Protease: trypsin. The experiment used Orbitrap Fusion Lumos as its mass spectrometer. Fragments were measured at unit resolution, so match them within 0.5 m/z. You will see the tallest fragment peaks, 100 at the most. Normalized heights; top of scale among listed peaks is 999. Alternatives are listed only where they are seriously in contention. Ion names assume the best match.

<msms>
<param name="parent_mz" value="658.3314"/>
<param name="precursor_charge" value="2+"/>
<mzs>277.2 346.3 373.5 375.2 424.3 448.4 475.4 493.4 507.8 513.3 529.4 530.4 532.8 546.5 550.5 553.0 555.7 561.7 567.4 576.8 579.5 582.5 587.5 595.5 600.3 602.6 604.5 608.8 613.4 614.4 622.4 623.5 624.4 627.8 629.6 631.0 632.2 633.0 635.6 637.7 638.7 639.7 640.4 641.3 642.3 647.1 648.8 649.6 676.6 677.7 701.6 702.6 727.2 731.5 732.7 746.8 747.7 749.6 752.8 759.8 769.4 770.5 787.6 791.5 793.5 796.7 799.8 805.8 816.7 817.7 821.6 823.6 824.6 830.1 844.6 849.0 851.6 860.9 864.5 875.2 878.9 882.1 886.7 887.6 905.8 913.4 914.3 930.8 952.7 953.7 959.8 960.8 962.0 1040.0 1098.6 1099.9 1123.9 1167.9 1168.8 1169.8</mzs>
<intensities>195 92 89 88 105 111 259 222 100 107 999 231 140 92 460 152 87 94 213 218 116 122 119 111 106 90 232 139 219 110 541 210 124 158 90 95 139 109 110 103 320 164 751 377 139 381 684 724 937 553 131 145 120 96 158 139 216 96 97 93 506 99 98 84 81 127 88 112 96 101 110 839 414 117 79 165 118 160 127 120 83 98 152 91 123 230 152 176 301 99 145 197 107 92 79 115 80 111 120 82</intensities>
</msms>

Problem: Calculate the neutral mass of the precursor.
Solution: The value is 1314.648 Da, the product of (m/z − 1.00728) and 2.

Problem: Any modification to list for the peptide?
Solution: No modifications to list.

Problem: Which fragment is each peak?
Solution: y5 529.4; y6 +F 676.6; y7 +F 823.6; y8 +E 952.7; y9^2 +F 550.5; b4 493.4; b5 +F 640.4; b9 1098.6; y10-H2O 1168.8; b3-H2O 346.3; b4-H2O 475.4; b5-H2O 622.4; b6-H2O 769.4; precursor-H2O^2 649.6; y5 iso1 530.4; b5-H2O iso1 623.5; b5 iso1 641.3; b6-H2O iso1 770.5; y7 iso1 824.6; y8 iso1 953.7

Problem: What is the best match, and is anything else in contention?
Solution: ESFEFFPTLAK
Confidence: secure

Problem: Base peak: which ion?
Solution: The peak at m/z 529.4 belongs to y5, i.e. the last 5 residues (PTLAK), charge 1+.

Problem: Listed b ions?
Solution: b4, b5 and b9.

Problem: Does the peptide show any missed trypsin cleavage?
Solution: No missed sites.